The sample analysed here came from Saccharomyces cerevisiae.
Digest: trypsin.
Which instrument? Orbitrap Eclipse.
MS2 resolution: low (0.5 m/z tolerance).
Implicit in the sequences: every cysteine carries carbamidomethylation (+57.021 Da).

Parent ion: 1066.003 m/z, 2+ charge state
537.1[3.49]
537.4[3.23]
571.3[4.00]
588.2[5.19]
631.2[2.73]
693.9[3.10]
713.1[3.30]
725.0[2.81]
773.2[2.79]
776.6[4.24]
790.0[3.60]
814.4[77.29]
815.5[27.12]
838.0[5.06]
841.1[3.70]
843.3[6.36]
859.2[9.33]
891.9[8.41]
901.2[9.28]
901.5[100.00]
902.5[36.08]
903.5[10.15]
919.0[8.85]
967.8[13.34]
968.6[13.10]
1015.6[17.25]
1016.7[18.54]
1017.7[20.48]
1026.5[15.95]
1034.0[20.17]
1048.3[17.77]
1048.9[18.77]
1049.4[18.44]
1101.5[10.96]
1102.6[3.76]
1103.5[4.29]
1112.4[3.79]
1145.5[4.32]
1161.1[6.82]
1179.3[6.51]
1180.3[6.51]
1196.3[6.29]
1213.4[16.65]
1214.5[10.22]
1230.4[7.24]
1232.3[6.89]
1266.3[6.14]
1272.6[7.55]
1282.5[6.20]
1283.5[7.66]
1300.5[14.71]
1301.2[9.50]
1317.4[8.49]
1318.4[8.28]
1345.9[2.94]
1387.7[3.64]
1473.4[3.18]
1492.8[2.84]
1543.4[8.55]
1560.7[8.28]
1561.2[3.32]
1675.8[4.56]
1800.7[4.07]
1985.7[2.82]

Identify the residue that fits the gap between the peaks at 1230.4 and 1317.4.
Difference 87.0, in line with serine (S) (residue mass 87.0).

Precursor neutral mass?
2129.991 Da, the result of (m/z minus 1.00728) times 2.

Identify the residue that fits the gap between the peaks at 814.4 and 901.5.
The difference is 87.1, which corresponds to serine (S), residue mass 87.0.

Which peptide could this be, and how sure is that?
NNNNNSSNGNSISPEGSIALK
Estimated confidence: 99%

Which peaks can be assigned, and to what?
588.2  y6
814.4  y8
901.5  y9
1101.5  y11
1272.6  y13
693.9  y14^2
1560.7  y16
838.0  y17^2
859.2  b8
1230.4  b12
1317.4  b13
1543.4  b15
1800.7  b18
841.1  b8-H2O
1213.4  b12-NH3
1300.5  b13-NH3
815.5  y8 isotope
902.5  y9 isotope
1102.6  y11 isotope
1214.5  b12-NH3 isotope
1318.4  b13 isotope